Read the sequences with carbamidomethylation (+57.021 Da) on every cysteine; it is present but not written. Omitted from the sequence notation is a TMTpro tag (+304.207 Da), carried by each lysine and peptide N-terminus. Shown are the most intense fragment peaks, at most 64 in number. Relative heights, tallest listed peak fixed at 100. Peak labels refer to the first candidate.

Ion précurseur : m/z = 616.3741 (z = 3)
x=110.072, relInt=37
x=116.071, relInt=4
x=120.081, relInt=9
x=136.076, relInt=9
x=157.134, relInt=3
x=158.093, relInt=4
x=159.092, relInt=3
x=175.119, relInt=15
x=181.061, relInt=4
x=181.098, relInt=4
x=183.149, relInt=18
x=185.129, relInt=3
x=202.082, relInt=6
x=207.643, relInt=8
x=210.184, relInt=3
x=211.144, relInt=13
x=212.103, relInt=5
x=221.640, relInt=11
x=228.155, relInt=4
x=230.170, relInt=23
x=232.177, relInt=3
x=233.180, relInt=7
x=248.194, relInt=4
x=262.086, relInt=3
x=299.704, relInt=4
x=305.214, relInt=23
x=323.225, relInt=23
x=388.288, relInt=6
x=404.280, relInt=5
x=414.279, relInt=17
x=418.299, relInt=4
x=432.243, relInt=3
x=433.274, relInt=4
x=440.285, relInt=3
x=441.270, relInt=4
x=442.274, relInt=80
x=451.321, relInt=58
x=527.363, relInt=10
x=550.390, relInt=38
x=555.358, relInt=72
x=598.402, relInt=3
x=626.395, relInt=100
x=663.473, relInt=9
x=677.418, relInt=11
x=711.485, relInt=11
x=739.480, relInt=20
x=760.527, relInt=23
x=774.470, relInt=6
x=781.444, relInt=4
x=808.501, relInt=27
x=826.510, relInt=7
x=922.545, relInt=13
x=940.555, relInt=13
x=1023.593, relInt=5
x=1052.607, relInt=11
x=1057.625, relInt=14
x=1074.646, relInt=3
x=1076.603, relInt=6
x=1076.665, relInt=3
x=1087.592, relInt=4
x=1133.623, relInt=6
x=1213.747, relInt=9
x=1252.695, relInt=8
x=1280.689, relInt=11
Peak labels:
  451.32 y1
  550.39 y2
  663.47 y3
  760.53 y4
  442.27 b1
  221.64 b1 2+
  555.36 b2
  626.40 b3
  739.48 b4
  826.51 b5
  940.56 b6
  1087.59 b7
  808.50 b5-H2O
  922.55 b6-H2O
  1023.59 b7-CH4SO
  414.28 a1
  527.36 a2
  598.40 a3
  711.49 a4
  157.13 internal LA-CO
  183.15 internal PL-CO
  185.13 internal LA
  202.08 internal SN
  211.14 internal PL
  262.09 internal NM(+15.99)
  110.07 H immonium
  305.21 tag ion
Peptide matches: {"HLAISNM(+15.99)PLVK": "almost certain"}
Modified residues: oxidation on M7
Elemental formula: C71[13C]14H145N17[15N]4O21S
Theoretical neutral mass: 1846.0996 Da
Intensity explained: 71%
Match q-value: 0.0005
Source protein: Endoplasmic reticulum aminopeptidase 1 (ERAP1, Q9NZ08)
Organism: Homo sapiens
Observed mass: 1846.100 Da
Order not shown by the fragments: none

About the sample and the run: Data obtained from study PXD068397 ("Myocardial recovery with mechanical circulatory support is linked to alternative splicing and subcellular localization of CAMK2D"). The sample was taken from Homo sapiens. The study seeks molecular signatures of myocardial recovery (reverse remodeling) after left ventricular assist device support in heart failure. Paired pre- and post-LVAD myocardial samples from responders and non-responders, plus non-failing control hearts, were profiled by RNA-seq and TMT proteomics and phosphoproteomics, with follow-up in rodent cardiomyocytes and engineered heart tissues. Digestion: trypsin. The peptides were measured on Q Exactive HF-X. Where isotope peaks gave a fragment's charge, it was converted to its singly charged m/z.